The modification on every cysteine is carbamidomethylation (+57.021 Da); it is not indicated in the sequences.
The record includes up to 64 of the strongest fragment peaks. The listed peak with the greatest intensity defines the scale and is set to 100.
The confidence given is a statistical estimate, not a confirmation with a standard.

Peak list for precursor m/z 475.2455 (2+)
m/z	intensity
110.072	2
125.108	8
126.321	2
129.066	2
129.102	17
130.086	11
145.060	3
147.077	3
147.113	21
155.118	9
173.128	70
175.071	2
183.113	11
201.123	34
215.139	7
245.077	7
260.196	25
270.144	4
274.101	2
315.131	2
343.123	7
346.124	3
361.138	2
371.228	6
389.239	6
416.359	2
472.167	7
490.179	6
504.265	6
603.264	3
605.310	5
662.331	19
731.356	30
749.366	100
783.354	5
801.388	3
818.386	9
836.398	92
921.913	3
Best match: LSSGTDELK (99%)
Modified residues: none
Cleavages seen: 8 of 8
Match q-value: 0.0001
Organism: Danio rerio
Neutral mass: 948.476 Da
Stretches of unproven order: none
Peaks accounted for:
110.072	2	?
125.108	8	?
126.321	2	?
129.066	2	?
129.102	17	y_1-H2O
130.086	11	y_1-NH3
145.060	3	int SG
147.077	3	int SS-CO
147.113	21	y_1
155.118	9	?
173.128	70	a_2
175.071	2	int SS
183.113	11	b_2-H2O
201.123	34	b_2
215.139	7	?
245.077	7	int DE
260.196	25	y_2
270.144	4	b_3-H2O
274.101	2	int GTD
315.131	2	?
343.123	7	?
346.124	3	int TDE
361.138	2	int SGTD
371.228	6	y_3-H2O
389.239	6	y_3
416.359	2	?
472.167	7	?
490.179	6	?
504.265	6	y_4
603.264	3	?
605.310	5	y_5
662.331	19	y_6
731.356	30	y_7-H2O
749.366	100	y_7
783.354	5	?
801.388	3	?
818.386	9	y_8-H2O
836.398	92	y_8
921.913	3	?

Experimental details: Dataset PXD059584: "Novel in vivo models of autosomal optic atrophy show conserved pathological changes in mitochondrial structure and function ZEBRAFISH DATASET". Species of origin: Danio rerio. Conditions of this sample: material: larval heads. The digestion used trypsin. The data come from Q Exactive. Note that fragments of known charge are reported as if singly charged.